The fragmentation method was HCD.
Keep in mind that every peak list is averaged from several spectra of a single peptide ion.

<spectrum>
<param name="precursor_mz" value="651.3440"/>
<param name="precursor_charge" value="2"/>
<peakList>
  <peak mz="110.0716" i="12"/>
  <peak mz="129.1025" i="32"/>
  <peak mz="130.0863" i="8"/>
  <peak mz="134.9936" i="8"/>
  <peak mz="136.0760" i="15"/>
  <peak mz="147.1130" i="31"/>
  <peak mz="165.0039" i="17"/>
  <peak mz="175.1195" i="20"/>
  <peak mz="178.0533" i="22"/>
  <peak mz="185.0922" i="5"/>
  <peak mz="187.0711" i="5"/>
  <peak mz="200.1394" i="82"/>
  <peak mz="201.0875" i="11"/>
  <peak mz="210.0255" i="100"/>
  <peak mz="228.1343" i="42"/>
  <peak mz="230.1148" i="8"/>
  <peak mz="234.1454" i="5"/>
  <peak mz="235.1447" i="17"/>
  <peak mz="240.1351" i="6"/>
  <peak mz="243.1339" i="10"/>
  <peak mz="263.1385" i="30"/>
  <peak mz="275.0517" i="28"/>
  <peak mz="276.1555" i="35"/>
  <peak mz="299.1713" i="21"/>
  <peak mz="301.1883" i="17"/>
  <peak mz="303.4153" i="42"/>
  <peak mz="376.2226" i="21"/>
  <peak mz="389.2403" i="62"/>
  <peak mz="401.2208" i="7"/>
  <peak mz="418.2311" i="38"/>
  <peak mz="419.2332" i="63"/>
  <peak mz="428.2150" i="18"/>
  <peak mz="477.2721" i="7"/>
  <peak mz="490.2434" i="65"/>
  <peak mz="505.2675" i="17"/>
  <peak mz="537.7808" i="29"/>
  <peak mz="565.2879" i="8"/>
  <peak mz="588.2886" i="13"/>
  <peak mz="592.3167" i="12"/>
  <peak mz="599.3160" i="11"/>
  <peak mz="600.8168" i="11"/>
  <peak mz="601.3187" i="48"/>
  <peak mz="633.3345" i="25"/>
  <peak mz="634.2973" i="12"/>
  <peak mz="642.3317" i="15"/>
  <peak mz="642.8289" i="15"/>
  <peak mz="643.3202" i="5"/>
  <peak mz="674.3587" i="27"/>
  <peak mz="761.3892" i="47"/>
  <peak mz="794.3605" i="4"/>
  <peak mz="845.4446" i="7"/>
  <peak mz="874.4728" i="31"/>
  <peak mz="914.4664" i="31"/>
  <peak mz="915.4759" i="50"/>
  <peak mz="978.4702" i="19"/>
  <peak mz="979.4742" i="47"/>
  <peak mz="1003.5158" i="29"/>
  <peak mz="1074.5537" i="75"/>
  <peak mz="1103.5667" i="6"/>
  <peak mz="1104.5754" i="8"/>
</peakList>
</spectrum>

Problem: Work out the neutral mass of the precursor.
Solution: 1300.673 Da, which is the difference m/z − 1.00728 multiplied by 2.

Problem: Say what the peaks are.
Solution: {"y1": 175.1195, "y6": 674.3587, "y7": 761.3892, "y8": 874.4728, "y9": 1003.5158, "y10": 1074.5537, "y10++": 537.7808, "b2": 228.1343, "b3": 299.1713, "b4": 428.2150, "a2": 200.1394, "prec-NH3++": 642.8289, "prec-NH3++ isotope": 643.3202}

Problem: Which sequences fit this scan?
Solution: NIAELSGGEKQR
Estimated confidence: 99%
Other contenders: none found